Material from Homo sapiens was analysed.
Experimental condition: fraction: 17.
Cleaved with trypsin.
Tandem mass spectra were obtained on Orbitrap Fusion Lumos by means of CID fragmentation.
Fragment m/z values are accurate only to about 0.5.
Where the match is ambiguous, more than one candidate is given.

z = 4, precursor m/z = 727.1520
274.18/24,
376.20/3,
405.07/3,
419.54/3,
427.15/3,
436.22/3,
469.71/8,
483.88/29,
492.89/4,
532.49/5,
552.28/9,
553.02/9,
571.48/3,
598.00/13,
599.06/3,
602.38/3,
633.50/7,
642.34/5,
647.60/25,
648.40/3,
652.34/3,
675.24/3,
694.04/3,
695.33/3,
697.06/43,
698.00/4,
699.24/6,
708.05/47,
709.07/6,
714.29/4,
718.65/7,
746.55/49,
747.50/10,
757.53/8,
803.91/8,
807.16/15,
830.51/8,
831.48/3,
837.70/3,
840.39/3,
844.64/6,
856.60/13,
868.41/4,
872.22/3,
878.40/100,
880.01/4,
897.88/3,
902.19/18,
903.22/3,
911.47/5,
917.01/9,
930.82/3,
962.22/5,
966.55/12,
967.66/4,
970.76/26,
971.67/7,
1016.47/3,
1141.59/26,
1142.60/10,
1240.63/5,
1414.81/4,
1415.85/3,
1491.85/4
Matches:
- [+229.1629]-RPEGPAEPMVVVPVDVEK[+229.1629]EDVR, high
Molecular formula: C122[13C]8H215N31[15N]2O39S | Theoretical neutral mass: 2904.5785 Da | Precursor error: +0.1 ppm | Share of listed intensity explained: 67% | Bond coverage: 8 of 21 | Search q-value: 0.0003 | Protein: Protein-tyrosine kinase 2-beta (PTK2B, Q14289) | Location: 18-39 | Order not fixed by the main ion series: R1-E7, P8-M9, P13-V14, V16-D20, V21-R22
Ions assigned: 274.18 y2+ | 483.88 b7++ | 552.28 y7++ | 598.00 b9++ | 647.60 b10++ or y15+++ | 652.34 b4-NH3+ | 697.06 b11++ | 708.05 y10++ | 746.55 b12++ or y18+++ | 757.53 y11++ | 807.16 y12++ | 844.64 b14++ | 856.60 y13++ | 878.40 b20+++ | 902.19 b15++ | 966.55 b7+ | 967.66 b7+ isotope | 970.76 y15++ | 1414.81 y10+ | 1415.85 y10+ isotope | 1491.85 b12+